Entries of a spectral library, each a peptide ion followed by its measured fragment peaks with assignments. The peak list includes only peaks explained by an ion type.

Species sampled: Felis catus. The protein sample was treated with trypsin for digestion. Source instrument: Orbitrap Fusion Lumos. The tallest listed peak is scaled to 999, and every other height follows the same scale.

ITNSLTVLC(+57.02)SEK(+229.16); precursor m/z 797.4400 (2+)
102.055	60	Imm-E
197.127	113	b2-H2O+
198.086	87	internal TN-H2O
201.124	84	internal SL
202.081	84	internal NS
215.139	298	b2+
216.098	317	internal TN
230.170	720	intact tag
311.171	116	b3-H2O+
329.180	103	b3+
376.276	649	y1+
398.203	193	b4-H2O+
416.212	102	b4+
505.317	195	y2+
592.349	334	y3+
752.381	456	y4+
865.463	927	y5+
964.528	408	y6+
1065.579	999	y7+
Estimated probability: 0.99

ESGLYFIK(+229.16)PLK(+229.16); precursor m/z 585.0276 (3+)
102.055	52	a1+
120.080	129	Imm-F
136.075	350	Imm-Y
189.086	88	a2+
199.071	109	b2-H2O+
217.082	48	b2+
230.169	730	intact tag
256.092	163	b3-H2O+
258.143	48	internal SGL
274.102	213	b3+
283.144	69	internal YF-CO
311.137	60	internal YF
369.176	228	b4-H2O+
376.274	491	y1+
471.348	131	y2-H2O+
472.337	842	y4++
489.358	141	y2+
528.879	713	y5++
532.238	97	b5-H2O+
602.413	999	y6++
618.415	336	internal FIK(+229.16)
683.944	958	y7++
740.487	45	y8++
768.997	130	y9++
781.477	285	internal YFIK(+229.16)
943.664	45	y4+
Estimated probability: 0.99

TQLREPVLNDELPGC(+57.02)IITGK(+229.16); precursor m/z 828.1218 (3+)
101.071	132	Imm-Q
230.169	311	intact tag
315.112	445	internal PGC(+57.02)
376.275	279	y1+
428.194	218	internal LPGC(+57.02)
433.296	528	y2+
534.344	999	y3+
537.811	159	y8++
541.279	124	internal PGC(+57.02)II
583.811	100	b10++
647.427	654	y4+
760.511	173	y5+
796.462	96	a7+
824.460	189	b7+
920.539	99	y6+
977.560	201	y7+
1074.615	545	y8+
1166.610	280	b10+
1295.656	575	b11+
1380.738	292	a12+
1408.740	376	b12+
Estimated probability: 0.99

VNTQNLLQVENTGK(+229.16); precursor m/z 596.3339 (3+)
101.070	139	Imm-Q
102.054	66	Imm-E
197.091	62	b2-NH3+
200.138	125	internal NL-CO
201.123	73	internal VE-CO
214.118	186	b2+
216.097	99	internal NT
228.133	106	internal NL
229.117	78	internal VE
230.112	97	internal TQ
230.169	231	intact tag
242.149	112	internal LQ
267.675	51	y3++
315.165	68	b3+
315.691	54	y4-H2O++
341.217	61	internal NLL
344.155	99	internal NTQ
355.233	51	internal LLQ
356.192	65	internal QNL
376.274	383	y1+
433.296	999	y2+
457.239	83	internal TQNL
516.333	68	y3-H2O+
534.343	468	y3+
540.241	72	b5-NH3+
557.266	131	b5+
630.375	169	y4-H2O+
631.362	226	y4-NH3+
648.386	567	y4+
652.340	85	b6-H2O+
653.326	118	b6-NH3+
670.350	208	b6+
759.417	205	y5-H2O+
760.404	230	y5-NH3+
766.408	125	b7-NH3+
777.427	361	y5+
783.433	60	b7+
858.484	73	y6-H2O+
859.470	123	y6-NH3+
876.495	164	y6+
894.462	79	b8-NH3+
911.492	68	b8+
986.540	77	y7-H2O+
987.532	83	y7-NH3+
Estimated probability: 0.99